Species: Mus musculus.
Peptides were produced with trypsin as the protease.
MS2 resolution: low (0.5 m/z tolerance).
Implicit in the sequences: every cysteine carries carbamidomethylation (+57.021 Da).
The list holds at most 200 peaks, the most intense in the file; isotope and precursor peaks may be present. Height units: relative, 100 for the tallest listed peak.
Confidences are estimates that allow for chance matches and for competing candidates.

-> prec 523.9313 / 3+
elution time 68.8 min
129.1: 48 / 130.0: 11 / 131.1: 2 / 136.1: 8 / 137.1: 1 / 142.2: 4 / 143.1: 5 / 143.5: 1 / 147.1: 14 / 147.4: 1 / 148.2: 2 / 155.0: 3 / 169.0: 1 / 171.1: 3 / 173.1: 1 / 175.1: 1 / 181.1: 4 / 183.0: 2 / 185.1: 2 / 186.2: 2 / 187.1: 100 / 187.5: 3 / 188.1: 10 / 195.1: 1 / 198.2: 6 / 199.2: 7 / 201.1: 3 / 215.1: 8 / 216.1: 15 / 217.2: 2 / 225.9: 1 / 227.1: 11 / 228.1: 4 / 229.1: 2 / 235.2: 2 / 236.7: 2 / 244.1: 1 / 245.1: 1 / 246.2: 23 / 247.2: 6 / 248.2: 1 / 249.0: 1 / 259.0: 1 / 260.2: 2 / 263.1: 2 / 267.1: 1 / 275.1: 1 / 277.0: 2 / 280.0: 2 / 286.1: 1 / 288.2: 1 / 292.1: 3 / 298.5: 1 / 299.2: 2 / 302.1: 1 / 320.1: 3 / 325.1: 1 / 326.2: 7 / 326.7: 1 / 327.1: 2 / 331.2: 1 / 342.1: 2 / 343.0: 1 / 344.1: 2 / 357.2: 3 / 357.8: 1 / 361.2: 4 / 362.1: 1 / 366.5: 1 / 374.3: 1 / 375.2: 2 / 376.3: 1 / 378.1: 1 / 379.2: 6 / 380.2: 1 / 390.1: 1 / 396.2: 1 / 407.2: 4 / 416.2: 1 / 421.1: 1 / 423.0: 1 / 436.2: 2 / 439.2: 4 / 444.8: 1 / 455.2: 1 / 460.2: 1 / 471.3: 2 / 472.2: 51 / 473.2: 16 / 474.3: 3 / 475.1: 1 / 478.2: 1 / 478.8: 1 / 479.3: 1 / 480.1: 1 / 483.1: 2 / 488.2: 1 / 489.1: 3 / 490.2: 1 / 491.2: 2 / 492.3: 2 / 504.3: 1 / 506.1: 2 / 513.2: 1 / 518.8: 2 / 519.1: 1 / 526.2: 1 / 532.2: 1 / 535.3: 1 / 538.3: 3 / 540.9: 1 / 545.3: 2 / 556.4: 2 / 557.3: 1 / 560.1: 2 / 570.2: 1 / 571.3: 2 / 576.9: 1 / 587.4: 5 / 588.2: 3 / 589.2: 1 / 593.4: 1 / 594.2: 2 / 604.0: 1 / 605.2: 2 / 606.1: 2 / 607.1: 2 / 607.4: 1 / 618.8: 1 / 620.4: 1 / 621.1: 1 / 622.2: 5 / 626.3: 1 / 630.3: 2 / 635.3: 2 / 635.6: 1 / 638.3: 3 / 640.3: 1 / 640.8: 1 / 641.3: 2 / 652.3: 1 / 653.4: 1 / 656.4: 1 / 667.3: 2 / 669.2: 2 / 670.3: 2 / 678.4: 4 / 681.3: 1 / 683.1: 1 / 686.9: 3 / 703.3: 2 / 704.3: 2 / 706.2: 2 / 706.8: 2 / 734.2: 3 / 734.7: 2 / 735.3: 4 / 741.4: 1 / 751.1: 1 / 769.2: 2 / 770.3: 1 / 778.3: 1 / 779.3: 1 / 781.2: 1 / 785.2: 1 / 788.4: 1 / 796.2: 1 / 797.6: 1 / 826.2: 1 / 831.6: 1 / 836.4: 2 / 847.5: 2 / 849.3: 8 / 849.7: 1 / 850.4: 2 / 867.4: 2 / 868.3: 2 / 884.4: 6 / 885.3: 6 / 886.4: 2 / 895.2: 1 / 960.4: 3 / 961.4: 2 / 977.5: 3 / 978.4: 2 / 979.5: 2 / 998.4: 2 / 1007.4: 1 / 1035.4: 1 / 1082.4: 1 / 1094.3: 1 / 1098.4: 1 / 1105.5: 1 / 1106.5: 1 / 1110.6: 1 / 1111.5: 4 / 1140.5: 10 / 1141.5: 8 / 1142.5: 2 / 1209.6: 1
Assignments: 147.1 (y1), 246.2 (y2), 472.2 (y4), 587.4 (y5), 849.3 (y7), 977.5 (y8), 489.1 (y8²⁺), 1140.5 (y9), 678.4 (y11²⁺), 215.1 (b2), 216.1 (b4²⁺), 361.2 (b6²⁺), 836.4 (b7), 129.1 (y1-H2O), 357.2 (y3-H2O), 960.4 (y8-NH3), 187.1 (a2), 136.1 (Imm-Y), 473.2 (y4 iso1), 961.4 (y8-NH3 iso1), 978.4 (y8 iso1), 1141.5 (y9 iso1)
Candidates:
  TLSKYQDFDPEVK (99%)
PTMs: none
Error: -0.1 ppm
Intensity explained: 49%
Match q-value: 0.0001
Source protein: Prothrombin (F2, P19221)
Organism: Mus musculus
Measured neutral mass: 1568.772 Da
Order taken from the database: T1-L2, S3-K4, P10-E11